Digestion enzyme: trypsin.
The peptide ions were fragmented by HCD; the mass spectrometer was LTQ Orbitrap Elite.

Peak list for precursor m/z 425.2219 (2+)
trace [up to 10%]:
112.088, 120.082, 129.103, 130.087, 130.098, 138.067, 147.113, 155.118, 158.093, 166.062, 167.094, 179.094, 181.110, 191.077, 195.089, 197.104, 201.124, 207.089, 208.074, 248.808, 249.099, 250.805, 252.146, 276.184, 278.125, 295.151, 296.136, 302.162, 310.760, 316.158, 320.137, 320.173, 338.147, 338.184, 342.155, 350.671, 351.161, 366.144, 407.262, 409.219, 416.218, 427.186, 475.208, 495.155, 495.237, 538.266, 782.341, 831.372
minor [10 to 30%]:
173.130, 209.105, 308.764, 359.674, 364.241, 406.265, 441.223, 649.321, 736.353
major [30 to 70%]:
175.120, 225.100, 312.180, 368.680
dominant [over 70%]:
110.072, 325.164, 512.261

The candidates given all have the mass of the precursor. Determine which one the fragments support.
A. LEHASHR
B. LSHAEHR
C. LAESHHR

B, i.e. LSHAEHR. How many b and y ions match? 5 for A, 12 for B and 5 for C.

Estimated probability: 99%
Assigned peaks: y1 (175.120); y2 (312.180); y3 (441.223); y4 (512.261); y5 (649.321); y5 2+ (325.164); y6 (736.353); y6 2+ (368.680); b2 (201.124); b3 (338.184); b4 (409.219); b5 (538.266); y1-NH3 (158.093); y2-NH3 (295.151); y4-NH3 (495.237); y5-H2O 2+ (316.158); y6-H2O 2+ (359.674); b3-H2O (320.173); a2 (173.130); precursor-H2O 2+ (416.218); int HA-CO (181.110); int SH-CO (197.104); int SH-H2O (207.089); int HA (209.105); int SH (225.100); int SHA-H2O (278.125); int SHA (296.136); int HAE-H2O (320.137); int HAE (338.147); int HAEH (475.208); imm(H) (110.072); imm(R-NH3) (112.088)